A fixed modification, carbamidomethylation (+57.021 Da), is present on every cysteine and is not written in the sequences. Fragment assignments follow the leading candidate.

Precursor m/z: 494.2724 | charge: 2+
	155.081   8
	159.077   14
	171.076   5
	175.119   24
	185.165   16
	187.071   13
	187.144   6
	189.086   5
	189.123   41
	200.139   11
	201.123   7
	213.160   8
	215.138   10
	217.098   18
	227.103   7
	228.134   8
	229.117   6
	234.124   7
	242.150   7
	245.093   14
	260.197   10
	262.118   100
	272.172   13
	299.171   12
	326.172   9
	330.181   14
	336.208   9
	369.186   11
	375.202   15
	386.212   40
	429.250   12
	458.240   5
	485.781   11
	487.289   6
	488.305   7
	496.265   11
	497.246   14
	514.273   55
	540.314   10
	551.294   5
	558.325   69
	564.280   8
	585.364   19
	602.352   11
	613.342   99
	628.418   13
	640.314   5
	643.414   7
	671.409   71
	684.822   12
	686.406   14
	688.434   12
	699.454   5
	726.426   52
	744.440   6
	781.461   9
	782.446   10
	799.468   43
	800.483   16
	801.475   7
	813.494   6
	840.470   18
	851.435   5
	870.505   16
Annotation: y1+ 175.119, a2+ 234.124, b2-NH3+ 245.093, b2+ 262.118, y3-NH3+ 369.186, b3+ 375.202, y3+ 386.212, y4-H2O+ 496.265, y4-NH3+ 497.246, y4+ 514.273, y5+ 613.342, y6+ 726.426, y7+ 840.470
Peptide call: FNIVQPNR - confident
Modifications: none | Chemical formula: C44H70N14O12 | Monoisotopic mass: 986.5298 Da | Precursor mass error: +0.5 ppm | Intensity explained: 40% | Bonds covered: 6 of 7 | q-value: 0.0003 | Protein match: Pantothenate synthetase (panC, O67891) | Residues: 137-144

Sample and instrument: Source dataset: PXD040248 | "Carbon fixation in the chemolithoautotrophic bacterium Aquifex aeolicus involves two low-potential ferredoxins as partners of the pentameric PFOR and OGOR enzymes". Species of origin: Aquifex aeolicus. Sample details: strain: VF5; material: cells; medium: SME mineral medium with thiosulfate under H2/CO2; time: late exponential phase; extract: total protein extract (5% SDS), S-Trap digestion. Proteins were digested with trypsin. MS2 spectra: HCD, acquired on Q Exactive.